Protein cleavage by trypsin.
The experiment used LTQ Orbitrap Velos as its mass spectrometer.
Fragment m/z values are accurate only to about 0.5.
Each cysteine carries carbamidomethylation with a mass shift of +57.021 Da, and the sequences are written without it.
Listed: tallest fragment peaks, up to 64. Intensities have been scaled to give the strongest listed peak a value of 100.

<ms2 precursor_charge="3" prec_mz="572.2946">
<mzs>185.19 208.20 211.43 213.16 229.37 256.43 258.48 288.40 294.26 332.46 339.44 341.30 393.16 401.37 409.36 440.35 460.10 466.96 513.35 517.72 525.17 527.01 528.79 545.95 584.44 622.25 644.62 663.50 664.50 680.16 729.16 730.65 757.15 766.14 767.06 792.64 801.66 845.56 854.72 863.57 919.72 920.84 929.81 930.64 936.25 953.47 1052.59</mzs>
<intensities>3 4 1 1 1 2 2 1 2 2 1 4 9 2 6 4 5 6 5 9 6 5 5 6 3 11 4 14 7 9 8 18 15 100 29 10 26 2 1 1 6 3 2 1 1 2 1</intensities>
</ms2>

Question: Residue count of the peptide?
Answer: 16 amino acid residues.

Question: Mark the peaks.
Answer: 401.37 = y3, 663.50 = y5, 644.62 = y11^2, 680.16 = y12^2, 730.65 = y13^2, 766.14 = y14^2, 801.66 = y15^2, 185.19 = b2, 622.25 = b7, 953.47 = b10, 1052.59 = b11, 527.01 = b11^2, 584.44 = b12^2, 757.15 = y14-18^2, 792.64 = y15-18^2, 517.72 = b11-18^2, 664.50 = y5+i

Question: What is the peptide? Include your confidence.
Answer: IAATAGHGNCVDFLIR
Posterior probability: 99%

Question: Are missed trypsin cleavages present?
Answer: Zero.